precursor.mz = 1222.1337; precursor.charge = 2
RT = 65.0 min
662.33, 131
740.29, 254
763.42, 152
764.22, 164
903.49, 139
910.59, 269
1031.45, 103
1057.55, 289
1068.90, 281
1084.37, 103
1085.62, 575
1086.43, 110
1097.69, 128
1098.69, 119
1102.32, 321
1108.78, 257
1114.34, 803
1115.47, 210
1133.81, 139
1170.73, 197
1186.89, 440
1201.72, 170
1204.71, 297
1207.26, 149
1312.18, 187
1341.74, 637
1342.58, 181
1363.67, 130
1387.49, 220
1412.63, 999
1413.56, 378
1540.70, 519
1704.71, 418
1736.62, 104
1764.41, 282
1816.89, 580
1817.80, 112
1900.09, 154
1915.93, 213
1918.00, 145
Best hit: LNHYVLYKAVQGFFTSNNATR
Estimated confidence: 99%
Also possible: none
Mods: none | Precursor error: +3.4 ppm | Matched intensity: 68% | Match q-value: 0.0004 | Protein: 26S proteasome non-ATPase regulatory subunit 3 (PSMD3, O43242) | Species: Homo sapiens
Explained peaks:
* 1412.63 = y(13)
* 1114.34 = y(10)
* 1341.74 = y(12)
* 1816.89 = y(16)
* 1085.62 = b(9)-17
* 1540.70 = y(14)
* 1413.56 = y(13) 13C
* 1102.32 = b(9)
* 1057.55 = y(9)
* 910.59 = y(8)
* 1108.78 = y(19)^2
* 740.29 = b(6)
* 1915.93 = y(17)
* 1115.47 = y(10) 13C
* 1342.58 = y(12) 13C
* 1201.72 = b(10)
* 763.42 = y(7)
* 903.49 = b(7)
* 662.33 = y(6)
* 1817.80 = y(16) 13C
* 1086.43 = b(9)-17 13C
* 1031.45 = b(8)
* 1084.37 = b(9)-18 or b(19)^2

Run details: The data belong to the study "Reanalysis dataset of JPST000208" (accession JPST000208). The analysed material came from Homo sapiens. Conditions of this sample: material: cultured cells; health: colorectal cancer; mixed cell lines: SW480 (non-metastatic) and SW620 (metastatic). The protease used was trypsin. MS/MS acquired on LTQ Orbitrap Velos. Low-resolution MS/MS; allow 0.5 m/z on fragment masses.